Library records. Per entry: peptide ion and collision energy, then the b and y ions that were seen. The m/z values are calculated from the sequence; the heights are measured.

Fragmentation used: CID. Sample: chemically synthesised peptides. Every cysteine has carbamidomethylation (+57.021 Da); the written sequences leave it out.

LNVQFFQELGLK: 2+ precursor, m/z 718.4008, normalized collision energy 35
(228.134 25) (b2)
(260.197 2) (y2)
(317.218 19) (y3)
(327.203 18) (b3)
(344.205 2) (y6^2)
(430.302 9) (y4)
(455.261 13) (b4)
(491.274 1) (y8^2)
(555.303 3) (y9^2)
(559.345 17) (y5)
(602.330 15) (b5)
(604.837 38) (y10^2)
(661.859 7) (y11^2)
(687.404 26) (y6)
(749.398 7) (b6)
(834.472 61) (y7)
(877.457 7) (b7)
(981.540 100) (y8)
(1006.499 5) (b8)
(1109.599 65) (y9)
(1119.583 18) (b9)
(1176.605 5) (b10)
(1208.667 35) (y10)
(1289.689 11) (b11)
(1322.710 1) (y11)

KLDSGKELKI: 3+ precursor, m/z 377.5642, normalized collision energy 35
(132.102 15) (y1)
(242.186 11) (b2)
(260.197 5) (y2)
(315.713 9) (y5^2)
(357.213 35) (b3)
(387.740 85) (y7^2)
(436.248 5) (b8^2)
(445.253 15) (y8^2)
(500.295 100) (b9^2)
(501.267 64) (b5)
(502.324 29) (y4)
(630.419 4) (y5)
(758.404 2) (b7)
(871.488 4) (b8)

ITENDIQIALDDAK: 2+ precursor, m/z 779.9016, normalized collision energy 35
(333.177 9) (y3)
(344.182 2) (b3)
(373.208 1) (y7^2)
(448.204 39) (y4)
(458.225 5) (b4)
(561.288 41) (y5)
(573.251 20) (b5)
(608.314 1) (y11^2)
(632.325 100) (y6)
(672.836 20) (y12^2)
(686.336 17) (b6)
(723.360 21) (y13^2)
(745.409 56) (y7)
(814.394 16) (b7)
(873.468 86) (y8)
(927.478 26) (b8)
(986.552 36) (y9)
(998.515 22) (b9)
(1101.579 24) (y10)
(1111.599 18) (b10)
(1215.622 32) (y11)
(1226.626 6) (b11)
(1341.653 7) (b12)
(1344.664 26) (y12)
(1412.690 3) (b13)
(1445.712 2) (y13)

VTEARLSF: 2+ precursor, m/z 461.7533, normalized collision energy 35
(166.086 14) (y1)
(201.123 34) (b2)
(253.118 10) (y2)
(279.156 4) (b5^2)
(330.166 5) (b3)
(361.695 5) (y6^2)
(366.202 4) (y3)
(379.214 14) (b7^2)
(401.203 3) (b4)
(412.219 17) (y7^2)
(522.303 8) (y4)
(557.304 7) (b5)
(593.341 24) (y5)
(670.388 12) (b6)
(722.383 100) (y6)
(757.420 29) (b7)
(823.431 15) (y7)

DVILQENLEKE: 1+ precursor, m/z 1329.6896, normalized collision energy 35
(405.198 4) (y3)
(441.271 9) (b4)
(518.282 5) (y4)
(569.329 10) (b5)
(632.325 39) (y5)
(698.372 22) (b6)
(761.368 28) (y6)
(812.415 21) (b7)
(889.426 19) (y7)
(925.499 100) (b8)
(1002.510 50) (y8)
(1054.542 49) (b9)
(1115.594 28) (y9)
(1182.636 11) (b10)
(1214.663 84) (y10)

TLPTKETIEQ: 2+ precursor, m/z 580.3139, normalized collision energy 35
(215.139 3) (b2)
(473.248 100) (y8^2)
(884.509 2) (b8)
(945.489 15) (y8)
(1013.551 2) (b9)

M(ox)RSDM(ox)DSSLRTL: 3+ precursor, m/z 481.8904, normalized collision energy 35
(195.129 1) (y3^2)
(233.150 2) (y2)
(295.187 3) (y5^2)
(327.123 9) (b5^2)
(338.703 5) (y6^2)
(384.636 16) (b6^2)
(389.251 12) (y3)
(391.176 1) (b3)
(396.217 8) (y7^2)
(428.152 55) (b7^2)
(469.734 100) (y8^2)
(471.668 10) (b8^2)
(502.335 22) (y4)
(506.203 3) (b4)
(528.210 3) (b9^2)
(589.367 33) (y5)
(606.261 9) (b10^2)
(648.814 2) (y11^2)
(653.238 4) (b5)
(656.785 16) (b11^2)
(676.399 6) (y6)
(768.265 3) (b6)
(791.426 4) (y7)
(855.297 1) (b7)

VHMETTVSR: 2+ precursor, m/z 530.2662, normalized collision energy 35
(237.135 40) (b2)
(262.151 1) (y2)
(350.160 2) (b6^2)
(361.219 1) (y3)
(368.175 15) (b3)
(462.267 4) (y4)
(480.732 61) (y8^2)
(497.218 5) (b4)
(563.315 9) (y5)
(598.265 1) (b5)
(692.357 24) (y6)
(798.381 1) (b7)
(823.398 100) (y7)

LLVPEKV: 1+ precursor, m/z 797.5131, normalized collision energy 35
(227.175 4) (b2)
(246.181 6) (y2)
(326.244 2) (b3)
(472.277 100) (y4)
(552.339 3) (b5)
(571.345 13) (y5)
(680.434 9) (b6)
(684.429 2) (y6)

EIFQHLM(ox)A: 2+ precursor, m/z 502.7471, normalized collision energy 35
(237.090 29) (y2)
(243.134 12) (b2)
(244.120 2) (y4^2)
(350.174 12) (y3)
(381.684 100) (y6^2)
(390.202 6) (b3)
(438.226 4) (y7^2)
(458.223 31) (b7^2)
(487.233 57) (y4)
(615.292 33) (y5)
(655.320 4) (b5)
(762.360 49) (y6)
(768.404 8) (b6)

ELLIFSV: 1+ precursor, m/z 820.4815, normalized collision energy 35
(243.134 6) (b2)
(352.187 8) (y3)
(356.218 30) (b3)
(465.271 13) (y4)
(469.302 45) (b4)
(578.355 7) (y5)
(616.370 88) (b5)
(691.439 2) (y6)
(703.403 100) (b6)

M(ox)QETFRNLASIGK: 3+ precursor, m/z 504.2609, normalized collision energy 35
(204.134 3) (y2)
(276.101 9) (b2)
(294.689 2) (y6^2)
(317.218 2) (y3)
(404.250 12) (y4)
(405.144 11) (b3)
(429.761 8) (y8^2)
(462.206 20) (b7^2)
(475.287 25) (y5)
(518.748 6) (b8^2)
(553.819 44) (y10^2)
(554.266 36) (b9^2)
(588.372 6) (y6)
(597.782 3) (b10^2)
(618.341 100) (y11^2)
(682.370 19) (y12^2)
(702.414 3) (y7)

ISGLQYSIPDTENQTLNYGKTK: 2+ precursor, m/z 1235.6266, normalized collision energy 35
(433.277 3) (y4)
(499.287 2) (b5)
(596.340 4) (y5)
(662.351 4) (b6)
(710.383 7) (y6)
(749.383 4) (b7)
(804.897 4) (y14^2)
(823.467 3) (y7)
(862.467 12) (b8)
(924.515 5) (y8)
(986.487 5) (y17^2)
(1052.573 2) (y9)
(1074.547 3) (b10)
(1135.569 7) (y20^2)
(1162.574 1) (b21^2)
(1166.616 7) (y10)
(1295.659 3) (y11)
(1396.707 21) (y12)
(1511.734 2) (y13)
(1608.786 100) (y14)
(1721.870 6) (y15)
(1808.902 7) (y16)
(1971.966 2) (y17)